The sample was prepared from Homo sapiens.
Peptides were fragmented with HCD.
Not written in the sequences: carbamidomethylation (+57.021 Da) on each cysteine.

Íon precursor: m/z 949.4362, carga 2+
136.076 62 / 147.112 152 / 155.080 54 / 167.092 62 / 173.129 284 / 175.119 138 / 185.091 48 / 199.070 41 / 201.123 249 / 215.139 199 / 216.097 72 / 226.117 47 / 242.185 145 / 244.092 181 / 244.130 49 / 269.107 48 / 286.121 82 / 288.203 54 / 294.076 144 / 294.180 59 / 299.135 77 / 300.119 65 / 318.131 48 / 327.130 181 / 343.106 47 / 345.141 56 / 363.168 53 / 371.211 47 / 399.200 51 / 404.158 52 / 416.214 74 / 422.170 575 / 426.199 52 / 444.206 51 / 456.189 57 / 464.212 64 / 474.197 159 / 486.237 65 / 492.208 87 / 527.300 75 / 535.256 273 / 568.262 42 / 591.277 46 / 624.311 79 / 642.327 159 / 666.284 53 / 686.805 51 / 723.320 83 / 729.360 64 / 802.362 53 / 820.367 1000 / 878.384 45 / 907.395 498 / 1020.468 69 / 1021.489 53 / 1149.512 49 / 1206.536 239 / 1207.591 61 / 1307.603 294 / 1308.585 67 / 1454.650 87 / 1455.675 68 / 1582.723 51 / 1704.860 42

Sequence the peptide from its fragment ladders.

The 2+ precursor at m/z 949.4362 corresponds to a neutral mass of 1896.858 Da.

y ions, from the C-terminus, starting at water plus a proton (19.018):
y2 294.076: +275.058 = possibly C(+57.02) + D
y3 422.170: +128.094 = K
y4 535.256: +113.086 = L/I
y5 666.284: +131.028 = M
y6 723.320: +57.036 = G
y7 820.367: +97.047 = P
y8 907.395: +87.028 = S
y9 1020.468: +113.073 = L/I
y10 1149.512: +129.044 = E
y11 1206.536: +57.024 = G
y12 1307.603: +101.067 = T
y? 1582.723: +275.120 = possibly F + Q, or K + M(+15.99)
Step from the final y ion to the whole peptide (MH+): 315.14 = a gap that this step does not resolve

b series, reading in from the N-terminus, initial value a proton (1.007):
b2 201.123: +200.116 = possibly L/I + S, or T + V
b? 444.206: +243.083 = possibly D + Q, or E + N, or G + W
b? 591.277: +147.071 = F
b? 878.384: +287.107 = possibly T + W

From b 201.123, y 1582.723 and the neutral mass: 115.03 = a gap consistent with D
From b 444.206, y 1582.723 and the neutral mass: 128.06 = possibly Q, or A + G

Result: {200.116}{115.03}{128.06}FTGELSPGMLK{275.058}, incomplete where a mass is shown. Each L may be isoleucine.

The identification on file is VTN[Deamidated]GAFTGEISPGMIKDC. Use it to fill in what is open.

Gap 200.116 -> VT (200.116)
Gap 115.03 -> N[Deamidated] (115.027)
Gap 128.06 -> GA (128.059)
Gap 275.058 -> DC[Carbamidomethyl] (275.058)
Peptide mass: 1896.860 Da (calculated).

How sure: 0.99
Explained peaks: 294.076 (y2 +DC), 422.170 (y3 +K), 535.256 (y4 +I), 666.284 (y5 +M), 723.320 (y6 +G), 820.367 (y7 +P), 907.395 (y8 +S), 1020.468 (y9 +I), 1149.512 (y10 +E), 1206.536 (y11 +G), 1307.603 (y12 +T), 1454.650 (y13 +F), 1582.723 (y15 +GA), 201.123 (b2 +VT), 444.206 (b5 +N[Deamidated]GA), 591.277 (b6 +F), 878.384 (b9 +TGE), 404.158 (y3-H2O), 802.362 (y7-H2O), 426.199 (b5-H2O), 173.129 (a2), 416.214 (a5), 155.080 (PG internal), 185.091 (SP internal), 242.185 (IK internal), 244.092 (N[Deamidated]GA internal), 244.130 (KD internal), 286.121 (PGM internal), 345.141 (TN[Deamidated]GA internal), 527.300 (PGMIK internal), 642.327 (PGMIKD internal)